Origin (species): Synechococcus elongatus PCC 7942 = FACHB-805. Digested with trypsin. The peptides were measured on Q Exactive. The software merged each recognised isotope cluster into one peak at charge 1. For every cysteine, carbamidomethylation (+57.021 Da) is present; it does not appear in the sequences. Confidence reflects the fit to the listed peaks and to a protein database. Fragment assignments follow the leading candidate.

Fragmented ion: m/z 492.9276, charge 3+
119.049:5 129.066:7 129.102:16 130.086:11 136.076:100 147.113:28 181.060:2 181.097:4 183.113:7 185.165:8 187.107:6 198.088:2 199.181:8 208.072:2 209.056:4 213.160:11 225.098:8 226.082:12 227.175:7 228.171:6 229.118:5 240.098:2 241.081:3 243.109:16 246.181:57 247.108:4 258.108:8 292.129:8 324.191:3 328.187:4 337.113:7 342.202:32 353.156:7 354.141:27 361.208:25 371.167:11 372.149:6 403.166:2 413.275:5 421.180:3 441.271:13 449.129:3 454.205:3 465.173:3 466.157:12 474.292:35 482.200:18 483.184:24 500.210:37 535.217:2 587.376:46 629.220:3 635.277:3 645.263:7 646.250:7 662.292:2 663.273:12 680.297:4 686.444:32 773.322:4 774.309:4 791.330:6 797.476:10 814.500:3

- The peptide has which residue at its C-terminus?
  Lysine [K].

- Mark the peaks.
  y1 = 147.11 | y2 = 246.18 | y3 = 361.21 | y4 = 474.29 | y5 = 587.38 | y6 = 686.44 | y7 = 814.50 | b2 = 243.11 | b3 = 371.17 | b4 = 500.21 | b5 = 663.27 | b6 = 791.33 | y1-18 = 129.10 | y1-17 = 130.09 | y2-18 = 228.17 | y7-17 = 797.48 | b2-18 = 225.10 | b2-17 = 226.08 | b3-18 = 353.16 | b3-17 = 354.14 | b4-18 = 482.20 | b4-17 = 483.18 | b5-18 = 645.26 | b5-17 = 646.25 | b6-18 = 773.32 | b6-17 = 774.31 | a5 = 635.28 | internal VL-28 = 185.17 | internal LL-28 = 199.18 | internal VL = 213.16 | internal LL = 227.18 | internal LD = 229.12 | internal QE-18 = 240.10 | internal QE = 258.11 | internal YQ = 292.13 | internal LDV = 328.19 | internal LLD = 342.20 | internal NQE = 372.15 | internal VLLD = 441.27 | internal NQEY = 535.22 | imm Y = 136.08

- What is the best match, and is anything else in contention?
  - QNQEYQVLLDVK, probability 99%

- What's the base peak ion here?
  The signal at m/z 136.076 is annotated imm Y: the immonium ion of tyrosine.

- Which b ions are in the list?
  b2, b3, b4, b5 and b6.

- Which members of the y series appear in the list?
  y1, y2, y3, y4, y5, y6 and y7.

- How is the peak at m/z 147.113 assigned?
  The peak at m/z 147.113 comes from y1, that is, the last residue (K), charge 1+.